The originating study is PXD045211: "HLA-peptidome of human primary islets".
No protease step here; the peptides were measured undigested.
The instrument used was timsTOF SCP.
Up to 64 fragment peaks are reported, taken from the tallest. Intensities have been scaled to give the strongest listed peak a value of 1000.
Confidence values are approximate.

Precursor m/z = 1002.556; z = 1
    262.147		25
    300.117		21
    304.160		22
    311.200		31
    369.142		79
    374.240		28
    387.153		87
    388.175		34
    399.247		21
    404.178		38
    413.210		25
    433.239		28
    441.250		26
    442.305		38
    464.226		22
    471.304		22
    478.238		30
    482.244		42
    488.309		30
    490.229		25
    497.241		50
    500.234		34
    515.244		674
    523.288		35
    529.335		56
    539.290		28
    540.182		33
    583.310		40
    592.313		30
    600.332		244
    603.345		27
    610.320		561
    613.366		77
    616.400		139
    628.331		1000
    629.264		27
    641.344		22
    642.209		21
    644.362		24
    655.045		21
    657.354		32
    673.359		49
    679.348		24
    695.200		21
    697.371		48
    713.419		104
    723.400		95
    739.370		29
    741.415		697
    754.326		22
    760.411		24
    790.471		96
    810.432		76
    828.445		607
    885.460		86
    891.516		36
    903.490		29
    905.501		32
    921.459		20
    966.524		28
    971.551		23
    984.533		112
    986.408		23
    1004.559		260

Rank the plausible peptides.
PDSSKLLSGV
Posterior probability: 0.99
Lower-ranked matches: -

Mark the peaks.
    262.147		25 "y3"
    300.117		21 "b3"
    304.160		22 "?"
    311.200		31 "?"
    369.142		79 "?"
    374.240		28 "?"
    387.153		87 "b4"
    388.175		34 "?"
    399.247		21 "?"
    404.178		38 "?"
    413.210		25 "?"
    433.239		28 "?"
    441.250		26 "?"
    442.305		38 "SKLL internal"
    464.226		22 "?"
    471.304		22 "?"
    478.238		30 "?"
    482.244		42 "?"
    488.309		30 "y5"
    490.229		25 "?"
    497.241		50 "b5-H2O"
    500.234		34 "?"
    515.244		674 "b5"
    523.288		35 "?"
    529.335		56 "?"
    539.290		28 "?"
    540.182		33 "?"
    583.310		40 "?"
    592.313		30 "?"
    600.332		244 "a6"
    603.345		27 "?"
    610.320		561 "b6-H2O"
    613.366		77 "?"
    616.400		139 "y6"
    628.331		1000 "b6"
    629.264		27 "?"
    641.344		22 "?"
    642.209		21 "?"
    644.362		24 "?"
    655.045		21 "?"
    657.354		32 "?"
    673.359		49 "?"
    679.348		24 "?"
    695.200		21 "?"
    697.371		48 "?"
    713.419		104 "a7"
    723.400		95 "b7-H2O"
    739.370		29 "?"
    741.415		697 "b7"
    754.326		22 "?"
    760.411		24 "?"
    790.471		96 "y8"
    810.432		76 "b8-H2O"
    828.445		607 "b8"
    885.460		86 "b9"
    891.516		36 "?"
    903.490		29 "?"
    905.501		32 "y9"
    921.459		20 "?"
    966.524		28 "?"
    971.551		23 "?"
    984.533		112 "precursor-H2O"
    986.408		23 "?"
    1004.559		260 "?"

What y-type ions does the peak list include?
y3, y5, y6, y8 and y9.

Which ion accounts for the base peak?
Peak m/z 628.331 -> b6: the first 6 residues (PDSSKL), charge 1+.

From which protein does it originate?
Mannosyl-oligosaccharide 1,2-alpha-mannosidase IA (MAN1A1, P33908), residues 63 to 72.